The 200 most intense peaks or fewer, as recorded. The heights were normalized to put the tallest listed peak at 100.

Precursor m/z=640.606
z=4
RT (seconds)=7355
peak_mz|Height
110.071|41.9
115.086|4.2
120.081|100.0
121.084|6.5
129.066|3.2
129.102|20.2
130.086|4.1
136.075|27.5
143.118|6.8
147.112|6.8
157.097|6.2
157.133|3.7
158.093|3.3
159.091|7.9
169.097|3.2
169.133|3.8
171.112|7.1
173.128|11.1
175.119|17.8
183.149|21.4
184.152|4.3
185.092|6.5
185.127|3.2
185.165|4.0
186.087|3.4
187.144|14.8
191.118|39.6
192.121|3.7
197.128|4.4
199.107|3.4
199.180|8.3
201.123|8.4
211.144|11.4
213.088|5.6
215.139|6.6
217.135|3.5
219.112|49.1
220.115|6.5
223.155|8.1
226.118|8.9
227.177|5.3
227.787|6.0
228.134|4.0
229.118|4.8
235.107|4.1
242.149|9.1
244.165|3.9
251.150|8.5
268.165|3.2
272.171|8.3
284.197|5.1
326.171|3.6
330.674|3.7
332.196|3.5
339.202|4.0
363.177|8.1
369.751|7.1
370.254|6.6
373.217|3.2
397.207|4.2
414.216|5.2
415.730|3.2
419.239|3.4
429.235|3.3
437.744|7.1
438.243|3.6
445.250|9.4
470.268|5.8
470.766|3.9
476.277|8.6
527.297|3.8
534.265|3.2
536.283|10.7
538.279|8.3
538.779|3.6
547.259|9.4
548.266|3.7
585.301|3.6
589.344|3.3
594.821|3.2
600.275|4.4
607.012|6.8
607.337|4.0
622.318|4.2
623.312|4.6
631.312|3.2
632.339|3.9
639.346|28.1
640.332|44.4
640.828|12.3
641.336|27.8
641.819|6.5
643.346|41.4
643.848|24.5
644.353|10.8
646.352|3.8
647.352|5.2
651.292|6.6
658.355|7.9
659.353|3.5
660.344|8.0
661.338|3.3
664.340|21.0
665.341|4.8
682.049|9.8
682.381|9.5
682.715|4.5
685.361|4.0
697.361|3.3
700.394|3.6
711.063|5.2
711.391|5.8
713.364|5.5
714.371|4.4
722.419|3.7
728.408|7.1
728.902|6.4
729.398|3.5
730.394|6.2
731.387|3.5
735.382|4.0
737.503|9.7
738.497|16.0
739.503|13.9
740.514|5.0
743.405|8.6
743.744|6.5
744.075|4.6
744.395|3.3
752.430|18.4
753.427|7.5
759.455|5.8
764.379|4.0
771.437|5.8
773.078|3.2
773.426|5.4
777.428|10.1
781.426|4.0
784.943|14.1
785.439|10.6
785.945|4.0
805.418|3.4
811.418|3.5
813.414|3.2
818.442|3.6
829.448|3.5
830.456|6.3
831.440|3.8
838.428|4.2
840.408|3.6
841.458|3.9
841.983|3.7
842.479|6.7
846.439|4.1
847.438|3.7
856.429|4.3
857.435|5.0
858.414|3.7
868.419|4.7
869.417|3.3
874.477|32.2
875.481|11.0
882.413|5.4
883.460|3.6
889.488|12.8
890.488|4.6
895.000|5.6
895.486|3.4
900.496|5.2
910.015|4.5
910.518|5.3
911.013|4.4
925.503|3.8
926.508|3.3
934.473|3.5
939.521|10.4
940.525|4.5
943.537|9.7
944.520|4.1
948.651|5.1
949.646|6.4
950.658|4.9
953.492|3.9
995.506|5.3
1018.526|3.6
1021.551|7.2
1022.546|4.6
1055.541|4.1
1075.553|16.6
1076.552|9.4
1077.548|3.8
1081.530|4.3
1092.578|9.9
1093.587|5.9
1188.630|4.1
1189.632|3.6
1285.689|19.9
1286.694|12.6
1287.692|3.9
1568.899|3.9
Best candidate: FALPSPQHILGLPIGQ(+0.98)HIYLSTR
Confidence: 0.98
Modifications: deamidation on Q16
Calculated mass: 2558.4009 Da
Protein: NADH-cytochrome b5 reductase 3 (Cyb5r3, Q9DCN2)
Residues: 62-84
Species: Mus musculus
Precursor neutral mass: 2558.395 Da
Order not fixed by the main ion series: F1-A2, P6-Q7, H8-I9, L10-L12, I18-Y19, L20-T22
Annotation:
110.071,H immonium
120.081,F immonium
121.084,F immonium 13C
136.075,Y immonium
143.118,LG-CO internal
157.097,PS-CO internal
157.133,AL-CO internal
158.093,y1-NH3
171.112,LG internal
173.128,LS-CO internal
175.119,y1
183.149,LP-CO internal
184.152,LP-CO internal 13C
185.092,PS internal
185.127,AL internal
191.118,a2
192.121,a2 13C
199.180,IL-CO internal
201.123,LS internal
211.144,LP internal
219.112,b2
220.115,b2 13C
223.155,HI-CO internal
226.118,PQ internal
227.177,IL internal
251.150,HI internal
268.165,GLP internal
284.197,ILG internal
332.196,b3
363.177,PQH internal
397.207,PIGQ(+0.98) internal
414.216,HIY internal
429.235,y11+++
445.250,y7++
476.277,y4
527.297,HIYL internal
534.265,PIGQ(+0.98)H internal
538.279,y9++
538.779,y9++ 13C
547.259,PSPQH internal
548.266,PSPQH internal 13C
589.344,PQHIL internal
594.821,y10++
607.012,y16+++
622.318,y5-NH3
643.346,y11++
643.848,y11++ 13C
644.353,y11++ 13C2
647.352,PIGQ(+0.98)HI internal
660.344,PSPQHI internal
682.049,y18+++
682.381,y18+++ 13C
682.715,y18+++ 13C2
711.063,y19+++
711.391,y19+++ 13C
743.405,y20+++
743.744,y20+++ 13C
744.075,y20+++ 13C2
752.430,y6
784.943,y14++
785.439,y14++ 13C
785.945,y14++ 13C2
889.488,y7
890.488,y7 13C
895.486,b17-H2O++
910.015,y16++
910.518,y16++ 13C
911.013,y16++ 13C2
1018.526,y8
1075.553,y9
1076.552,y9 13C
1077.548,y9 13C2
1188.630,y10
1189.632,y10 13C
1285.689,y11
1286.694,y11 13C
1287.692,y11 13C2

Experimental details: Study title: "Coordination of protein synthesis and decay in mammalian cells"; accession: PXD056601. The sample was obtained from Mus musculus. Protease: trypsin. MS/MS on Orbitrap Exploris 480, fragmentation by HCD.